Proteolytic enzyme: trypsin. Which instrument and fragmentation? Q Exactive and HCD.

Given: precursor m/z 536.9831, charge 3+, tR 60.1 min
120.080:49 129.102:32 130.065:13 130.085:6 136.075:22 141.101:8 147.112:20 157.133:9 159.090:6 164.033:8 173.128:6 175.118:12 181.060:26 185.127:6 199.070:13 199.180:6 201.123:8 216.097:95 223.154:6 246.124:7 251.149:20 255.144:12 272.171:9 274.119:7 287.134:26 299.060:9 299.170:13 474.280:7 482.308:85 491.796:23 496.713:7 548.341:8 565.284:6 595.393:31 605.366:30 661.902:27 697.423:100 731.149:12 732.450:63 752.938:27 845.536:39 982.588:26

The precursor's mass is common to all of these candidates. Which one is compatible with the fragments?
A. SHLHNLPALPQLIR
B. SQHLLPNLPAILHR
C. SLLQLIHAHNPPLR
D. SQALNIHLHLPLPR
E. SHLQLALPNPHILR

D

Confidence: secure
Annotated peaks: {"175.118": "y1", "272.171": "y2", "482.308": "y4", "595.393": "y5", "732.450": "y6", "845.536": "y7", "982.588": "y8", "491.796": "y8 2+", "548.341": "y9 2+", "605.366": "y10 2+", "661.902": "y11 2+", "697.423": "y12 2+", "216.097": "b2", "287.134": "b3", "255.144": "y2-NH3", "752.938": "y13-NH3 2+", "199.070": "b2-NH3", "157.133": "internal AL-CO", "185.127": "internal AL", "223.154": "internal IH-CO", "251.149": "internal IH", "299.170": "internal ALN"}